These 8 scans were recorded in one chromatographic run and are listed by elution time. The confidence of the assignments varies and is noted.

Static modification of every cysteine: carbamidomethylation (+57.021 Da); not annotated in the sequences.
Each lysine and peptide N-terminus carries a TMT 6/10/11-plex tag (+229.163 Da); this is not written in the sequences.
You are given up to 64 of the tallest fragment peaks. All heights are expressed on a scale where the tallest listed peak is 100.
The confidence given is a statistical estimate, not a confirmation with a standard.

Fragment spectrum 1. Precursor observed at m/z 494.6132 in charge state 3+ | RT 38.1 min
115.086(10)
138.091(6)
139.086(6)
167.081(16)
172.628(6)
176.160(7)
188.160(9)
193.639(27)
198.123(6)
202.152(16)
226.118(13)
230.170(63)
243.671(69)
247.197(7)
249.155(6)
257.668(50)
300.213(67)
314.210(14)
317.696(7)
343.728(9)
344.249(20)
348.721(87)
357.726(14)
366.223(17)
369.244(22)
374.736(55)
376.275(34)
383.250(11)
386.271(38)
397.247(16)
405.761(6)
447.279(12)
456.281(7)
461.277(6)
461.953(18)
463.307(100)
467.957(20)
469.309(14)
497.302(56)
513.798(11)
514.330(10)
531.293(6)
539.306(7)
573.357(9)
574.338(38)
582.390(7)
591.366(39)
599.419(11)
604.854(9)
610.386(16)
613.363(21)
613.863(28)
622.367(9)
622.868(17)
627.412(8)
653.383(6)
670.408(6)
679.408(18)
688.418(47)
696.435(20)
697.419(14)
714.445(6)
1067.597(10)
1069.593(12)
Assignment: RQLS(ph)PQSK [high, 99%]
Ion assignments: y2+ = 463.307, b4-H3PO4++ = 348.721, whole tag = 230.170, b2-NH3+ = 497.302, b2++ = 257.668, y4+ = 688.418, y3+ = 591.366, y3-NH3+ = 574.338, b1+ = 386.271, y1+ = 376.275, b1++ = 193.639, b4-H3PO4+ = 696.435, precursor-H3PO4+++ = 461.953, b5-H3PO4++ = 397.247, b3-NH3+ = 610.386, b3++ = 314.210, int PQ = 226.118, a3+ = 599.419, b2+ = 514.330, y3-H2O+ = 573.357, b3+ = 627.412, b2-NH3++ = 249.155, int PQ-CO = 198.123, y4-H2O+ = 670.408, b6-H3PO4++ = 461.277

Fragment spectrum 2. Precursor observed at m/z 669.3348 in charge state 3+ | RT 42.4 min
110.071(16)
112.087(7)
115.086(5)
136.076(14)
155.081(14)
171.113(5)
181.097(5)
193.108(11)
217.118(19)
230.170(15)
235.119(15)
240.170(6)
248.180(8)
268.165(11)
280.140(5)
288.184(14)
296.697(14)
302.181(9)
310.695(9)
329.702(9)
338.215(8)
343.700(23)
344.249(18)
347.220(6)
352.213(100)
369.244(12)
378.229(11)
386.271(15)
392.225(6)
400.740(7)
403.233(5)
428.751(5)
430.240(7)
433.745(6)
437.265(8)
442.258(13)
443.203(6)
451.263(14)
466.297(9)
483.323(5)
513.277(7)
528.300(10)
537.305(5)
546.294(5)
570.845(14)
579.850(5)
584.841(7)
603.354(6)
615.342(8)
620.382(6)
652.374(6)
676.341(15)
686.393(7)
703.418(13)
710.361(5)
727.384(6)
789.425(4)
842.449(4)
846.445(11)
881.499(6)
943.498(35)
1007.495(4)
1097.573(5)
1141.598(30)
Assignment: RFSPPS(ph)SS(ph)LQPGK [low, 45%]; else RFSPPS(ph)S(ph)SLQPGK [very low, 25%]; else RFSPPSS(ph)S(ph)LQPGK [very low, 20%]
Ion assignments for the first candidate: b1+ = 386.271, whole tag = 230.170, b6-H3PO4++ = 442.258, b3++ = 310.695, b3-NH3++ = 302.181, y4++ = 329.702, imm R-NH3 = 112.087, b3+ = 620.382, b3-NH3+ = 603.354, y7-H2O+ = 1007.495

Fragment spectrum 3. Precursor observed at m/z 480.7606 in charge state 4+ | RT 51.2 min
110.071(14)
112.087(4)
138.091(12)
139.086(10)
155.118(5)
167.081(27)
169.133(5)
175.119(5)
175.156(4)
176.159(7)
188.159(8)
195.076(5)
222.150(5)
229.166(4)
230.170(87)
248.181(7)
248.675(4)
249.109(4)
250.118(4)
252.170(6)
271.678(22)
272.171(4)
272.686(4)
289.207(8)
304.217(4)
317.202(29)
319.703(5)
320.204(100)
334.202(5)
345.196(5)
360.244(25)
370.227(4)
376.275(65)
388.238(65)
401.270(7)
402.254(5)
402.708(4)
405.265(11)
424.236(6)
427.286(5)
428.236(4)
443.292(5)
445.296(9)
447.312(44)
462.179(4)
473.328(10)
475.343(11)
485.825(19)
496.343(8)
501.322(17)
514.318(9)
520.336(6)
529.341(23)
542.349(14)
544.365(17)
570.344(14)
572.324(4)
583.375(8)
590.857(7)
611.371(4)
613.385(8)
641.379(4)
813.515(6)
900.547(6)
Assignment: SALS(ph)PSKS(ph)PAK [high, 98%]
Ion assignments: whole tag = 230.170, b2+ = 388.238, y1+ = 376.275, y2+ = 447.312, b1+ = 317.202, a2+ = 360.244, y6-H3PO4++ = 529.341, y5-H3PO4++ = 485.825, b3+ = 501.322, y3+ = 544.365, int PSK = 542.349, b4-H3PO4+ = 570.344, a3+ = 473.328, int SK = 445.296, y4-H3PO4+ = 613.385, a1+ = 289.207, int SK-H2O = 427.286, y3++ = 272.686, b2-H2O+ = 370.227

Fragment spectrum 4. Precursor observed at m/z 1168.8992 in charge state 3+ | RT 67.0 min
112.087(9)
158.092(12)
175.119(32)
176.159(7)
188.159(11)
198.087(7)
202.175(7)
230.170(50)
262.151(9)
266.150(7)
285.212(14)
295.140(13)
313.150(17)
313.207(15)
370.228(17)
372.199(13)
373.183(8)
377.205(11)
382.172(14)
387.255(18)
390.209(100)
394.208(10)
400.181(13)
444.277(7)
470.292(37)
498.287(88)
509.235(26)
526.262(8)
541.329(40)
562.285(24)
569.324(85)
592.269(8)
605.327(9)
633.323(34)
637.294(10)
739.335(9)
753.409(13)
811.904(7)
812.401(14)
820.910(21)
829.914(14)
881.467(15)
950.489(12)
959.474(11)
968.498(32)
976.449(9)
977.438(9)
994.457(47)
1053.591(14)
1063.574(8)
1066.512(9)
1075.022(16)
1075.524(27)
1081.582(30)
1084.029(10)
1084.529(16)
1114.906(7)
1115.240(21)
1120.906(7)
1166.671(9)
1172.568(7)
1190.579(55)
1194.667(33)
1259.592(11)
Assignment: M(ox)GQAPSQSLLPPAQDQPRS(ph)PVPSAFSDQSR [low, 45%]; else M(ox)GQAPS(ph)QSLLPPAQDQPRSPVPSAFSDQSR [very low, 30%]; else M(ox)GQAPSQS(ph)LLPPAQDQPRSPVPSAFSDQSR [very low, 10%]
Ion assignments for the first candidate: y3+ = 390.209, b3-CH4SO+ = 498.287, b4-CH4SO+ = 569.324, y11+ = 1190.579, whole tag = 230.170, y9+ = 994.457, b4+ = 633.323, b10-CH4SO+ = 1194.667, y1+ = 175.119, b8-CH4SO+ = 968.498, b9-CH4SO+ = 1081.582, y10-H2O+ = 1075.524, int PPAQD = 509.235, b3+ = 562.285, y15-H3PO4++ = 820.910, b2-CH4SO+ = 370.228, int PSQ = 313.150, y20-H3PO4++ = 1075.022, b7-CH4SO+ = 881.467, b6-CH4SO+ = 753.409, int PSQS = 400.181, int PSQ-H2O = 295.140, y3-H2O+ = 372.199, y1-NH3+ = 158.092, y12-H3PO4+ = 1259.592, b1+ = 377.205, int PPAQ = 394.208, int PPAQDQ = 637.294, a4+ = 605.327, y2+ = 262.151, imm R-NH3 = 112.087, y9-H2O+ = 976.449, y9-NH3+ = 977.438, y6+ = 739.335, y5+ = 592.269, y3-NH3+ = 373.183, y11-H2O+ = 1172.568, int PPA = 266.150

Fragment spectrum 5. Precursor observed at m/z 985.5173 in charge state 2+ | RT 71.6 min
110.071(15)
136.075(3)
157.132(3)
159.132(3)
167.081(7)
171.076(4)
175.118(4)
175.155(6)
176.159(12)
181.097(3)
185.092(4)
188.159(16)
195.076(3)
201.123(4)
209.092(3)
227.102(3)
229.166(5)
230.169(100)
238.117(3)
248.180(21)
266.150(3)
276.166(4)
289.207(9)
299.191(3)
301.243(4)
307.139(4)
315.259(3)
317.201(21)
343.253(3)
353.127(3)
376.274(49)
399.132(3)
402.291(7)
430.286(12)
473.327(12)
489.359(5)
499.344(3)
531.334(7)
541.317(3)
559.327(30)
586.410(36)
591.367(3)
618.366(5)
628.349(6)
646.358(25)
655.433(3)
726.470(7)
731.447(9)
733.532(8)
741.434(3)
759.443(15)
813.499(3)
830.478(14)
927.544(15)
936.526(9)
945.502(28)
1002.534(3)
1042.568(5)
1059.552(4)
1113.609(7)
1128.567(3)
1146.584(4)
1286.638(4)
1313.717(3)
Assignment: SLESLADGGSAS(ph)PIK [high, 99%]
Ion assignments: whole tag = 230.169, y1+ = 376.274, y3+ = 586.410, b3+ = 559.327, b7+ = 945.502, b4+ = 646.358, b1+ = 317.201, b5+ = 759.443, y8-H3PO4+ = 927.544, b6+ = 830.478, b2+ = 430.286, a5+ = 731.447, a1+ = 289.207, precursor-H3PO4++ = 936.526, a2+ = 402.291, a3+ = 531.334, y5-H3PO4+ = 726.470, y10-H3PO4+ = 1113.609, b4-H2O+ = 628.349, a4+ = 618.366, y2+ = 489.359, y9-H3PO4+ = 1042.568, b10+ = 1146.584, b9+ = 1059.552, b12-H3PO4+ = 1286.638, int SL = 201.123, b8+ = 1002.534, b5-H2O+ = 741.434, b3-H2O+ = 541.317, y12-H3PO4+ = 1313.717, y4-H3PO4+ = 655.433, b10-H2O+ = 1128.567, y6-H3PO4+ = 813.499

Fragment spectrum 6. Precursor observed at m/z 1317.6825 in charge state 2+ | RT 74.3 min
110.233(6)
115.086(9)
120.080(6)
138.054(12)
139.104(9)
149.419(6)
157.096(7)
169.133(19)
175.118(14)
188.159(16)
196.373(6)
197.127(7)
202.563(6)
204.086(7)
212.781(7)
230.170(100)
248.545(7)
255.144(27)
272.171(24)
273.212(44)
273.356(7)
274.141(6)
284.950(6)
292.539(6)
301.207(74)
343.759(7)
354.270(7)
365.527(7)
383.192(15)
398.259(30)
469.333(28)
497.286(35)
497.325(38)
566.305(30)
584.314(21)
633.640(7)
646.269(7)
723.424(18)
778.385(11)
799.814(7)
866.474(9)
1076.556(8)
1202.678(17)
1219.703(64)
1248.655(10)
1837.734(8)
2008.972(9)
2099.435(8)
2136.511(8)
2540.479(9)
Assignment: APVPEPGLDLSLSPRPDS(ph)PQPR [low, 60%]; else APVPEPGLDLSLS(ph)PRPDSPQPR [very low, 25%]
Ion assignments for the first candidate: whole tag = 230.170, b1+ = 301.207, a1+ = 273.212, b3+ = 497.325, y4+ = 497.286, b2+ = 398.259, y5-H3PO4+ = 566.305, a3+ = 469.333, y2-NH3+ = 255.144, y2+ = 272.171, int PV-CO = 169.133, b5+ = 723.424, int PGLD = 383.192, y1+ = 175.118, y7-H3PO4+ = 778.385, int PV = 197.127, y5-H2O+ = 646.269

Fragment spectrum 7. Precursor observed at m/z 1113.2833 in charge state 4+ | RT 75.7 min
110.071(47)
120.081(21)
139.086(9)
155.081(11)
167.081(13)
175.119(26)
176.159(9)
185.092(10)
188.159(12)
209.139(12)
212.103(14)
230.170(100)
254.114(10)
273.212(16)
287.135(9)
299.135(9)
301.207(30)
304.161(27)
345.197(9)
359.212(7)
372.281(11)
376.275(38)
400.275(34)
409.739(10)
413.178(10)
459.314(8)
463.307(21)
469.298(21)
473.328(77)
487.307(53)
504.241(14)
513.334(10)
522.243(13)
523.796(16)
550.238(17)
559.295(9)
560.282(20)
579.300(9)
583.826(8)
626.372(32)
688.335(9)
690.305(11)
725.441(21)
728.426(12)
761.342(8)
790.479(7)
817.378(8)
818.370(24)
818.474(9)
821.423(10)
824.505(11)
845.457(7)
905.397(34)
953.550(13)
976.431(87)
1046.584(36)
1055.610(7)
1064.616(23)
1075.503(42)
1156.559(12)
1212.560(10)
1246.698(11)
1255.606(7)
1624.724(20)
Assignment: AVSPPHLDGPPS(ph)PRS(ph)PVIGSEVFLPNSNHVASGAGEAEER [low, 50%]; else AVSPPHLDGPPS(ph)PRSPVIGS(ph)EVFLPNSNHVASGAGEAEER [very low, 15%]; else AVSPPHLDGPPSPRS(ph)PVIGS(ph)EVFLPNSNHVASGAGEAEER [very low, 15%]
Ion assignments for the first candidate: whole tag = 230.170, y10+ = 976.431, b3+ = 487.307, imm H = 110.071, y11+ = 1075.503, b8+ = 1046.584, b2+ = 400.275, y9+ = 905.397, b1+ = 301.207, y2+ = 304.161, y1+ = 175.119, y8+ = 818.370, imm F = 120.081, b3-H2O+ = 469.298, y16+ = 1624.724, int PPHLD = 560.282, int PNSNH = 550.238, a1+ = 273.212, b8++ = 523.796, y4+ = 504.241, int PN = 212.103, int SP-H2O = 167.081, y6+ = 690.305, a2+ = 372.281, int GP = 155.081, y12+ = 1212.560, int SP = 185.092, b6++ = 409.739, int PNSN = 413.178, b6+ = 818.474, int PNS = 299.135, y2-NH3+ = 287.135, a3+ = 459.314, y7+ = 761.342, a6+ = 790.479

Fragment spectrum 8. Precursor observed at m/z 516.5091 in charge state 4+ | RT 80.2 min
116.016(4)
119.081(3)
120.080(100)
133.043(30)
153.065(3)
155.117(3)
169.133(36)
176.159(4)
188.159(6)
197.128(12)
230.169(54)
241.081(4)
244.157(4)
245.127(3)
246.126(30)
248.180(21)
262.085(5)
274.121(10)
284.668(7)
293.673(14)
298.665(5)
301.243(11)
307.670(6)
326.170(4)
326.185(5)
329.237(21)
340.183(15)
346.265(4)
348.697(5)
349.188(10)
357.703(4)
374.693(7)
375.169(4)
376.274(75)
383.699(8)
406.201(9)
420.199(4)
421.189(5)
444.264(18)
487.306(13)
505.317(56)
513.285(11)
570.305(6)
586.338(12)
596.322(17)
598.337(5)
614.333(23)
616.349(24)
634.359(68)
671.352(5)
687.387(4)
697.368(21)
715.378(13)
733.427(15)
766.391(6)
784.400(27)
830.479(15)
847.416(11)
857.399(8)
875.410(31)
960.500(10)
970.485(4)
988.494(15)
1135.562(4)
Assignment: VDS(ph)TTCLFPVEEK [medium, 80%]; else VDST(ph)TCLFPVEEK [very low, 15%]
Ion assignments for the first candidate: imm F = 120.080, y1+ = 376.274, y3+ = 634.359, y2+ = 505.317, whole tag = 230.169, int PV-CO = 169.133, b6-H3PO4+ = 875.410, imm C(cam) = 133.043, int CL-CO = 246.126, y3-H2O+ = 616.349, b4-H3PO4+ = 614.333, b1+ = 329.237, b2+ = 444.264, y5+ = 830.479, y4+ = 733.427, b7-H3PO4+ = 988.494, b5-H3PO4+ = 715.378, y2-H2O+ = 487.306, int PV = 197.128, b3-H3PO4+ = 513.285, a1+ = 301.243, int CL = 274.121, int CLF = 421.189, int TC = 262.085, b8-H3PO4+ = 1135.562, int PVE = 326.170, y2-H2O++ = 244.157, int TCL = 375.169, int FP = 245.127

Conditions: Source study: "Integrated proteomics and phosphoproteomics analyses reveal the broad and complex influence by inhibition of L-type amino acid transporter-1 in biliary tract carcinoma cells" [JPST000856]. The material is from Homo sapiens. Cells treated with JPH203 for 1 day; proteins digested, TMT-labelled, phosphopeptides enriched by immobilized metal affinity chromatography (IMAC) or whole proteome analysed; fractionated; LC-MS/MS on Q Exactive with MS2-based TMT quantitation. Sample details: strain: KKU-100; material: biliary tract cancer cells; extract: IMAC phosphopeptide enrichment. Digest: trypsin. Instrument used: Q Exactive.